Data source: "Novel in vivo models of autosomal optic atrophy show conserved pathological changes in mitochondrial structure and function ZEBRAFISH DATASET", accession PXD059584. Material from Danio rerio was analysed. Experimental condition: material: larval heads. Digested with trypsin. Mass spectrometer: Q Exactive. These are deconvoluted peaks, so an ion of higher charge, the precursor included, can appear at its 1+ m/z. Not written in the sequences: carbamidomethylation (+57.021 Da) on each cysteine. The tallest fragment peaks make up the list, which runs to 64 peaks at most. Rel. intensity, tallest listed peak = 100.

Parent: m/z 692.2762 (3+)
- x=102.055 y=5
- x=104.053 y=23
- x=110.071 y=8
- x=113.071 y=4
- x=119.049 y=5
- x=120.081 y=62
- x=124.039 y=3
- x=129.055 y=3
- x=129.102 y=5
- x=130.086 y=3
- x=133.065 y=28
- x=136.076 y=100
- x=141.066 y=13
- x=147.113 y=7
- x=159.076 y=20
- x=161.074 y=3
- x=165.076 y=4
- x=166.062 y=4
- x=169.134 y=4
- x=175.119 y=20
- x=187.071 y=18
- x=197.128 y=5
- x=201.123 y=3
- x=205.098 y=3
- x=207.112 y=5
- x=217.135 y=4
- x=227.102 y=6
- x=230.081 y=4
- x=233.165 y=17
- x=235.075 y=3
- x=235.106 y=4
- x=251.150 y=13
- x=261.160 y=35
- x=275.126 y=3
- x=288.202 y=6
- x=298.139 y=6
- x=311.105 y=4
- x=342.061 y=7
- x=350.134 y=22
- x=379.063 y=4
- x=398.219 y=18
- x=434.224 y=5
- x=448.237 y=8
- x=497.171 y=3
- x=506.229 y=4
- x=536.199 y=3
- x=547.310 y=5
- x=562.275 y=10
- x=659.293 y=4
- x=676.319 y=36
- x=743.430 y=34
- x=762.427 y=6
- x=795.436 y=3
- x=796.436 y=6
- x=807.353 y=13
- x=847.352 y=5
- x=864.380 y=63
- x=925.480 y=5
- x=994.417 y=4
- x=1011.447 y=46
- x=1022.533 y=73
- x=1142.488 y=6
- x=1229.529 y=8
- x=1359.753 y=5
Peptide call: GEYADYM(ox)SMFGMNNCIR (prob. 99%)
Modifications: oxidation on M7; Mass error: +0.7 ppm; Intensity explained: 58%; Backbone bonds with an ion: 13 of 16; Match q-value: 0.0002; Measured neutral mass: 2073.807 Da; Order taken from the database: G1-E2, A4-D5, Y6-M7
Matched peaks:
136.076 Y immonium
864.380 y7
120.081 F immonium
1011.447 y8
676.319 y5
104.053 M immonium
350.134 b3
175.119 y1
159.076 a2
187.071 b2
807.353 y6
562.275 y4
1229.529 y10
448.237 y3
288.202 y2
1142.488 y9
847.352 y7-NH3
207.112 internal YA-CO
102.055 E immonium
235.106 internal YA
659.293 y5-NH3
311.105 internal YM(ox)
994.417 y8-NH3
506.229 y8++
235.075 internal M(ox)S
497.171 internal ADYM(ox)
205.098 internal FG
536.199 b5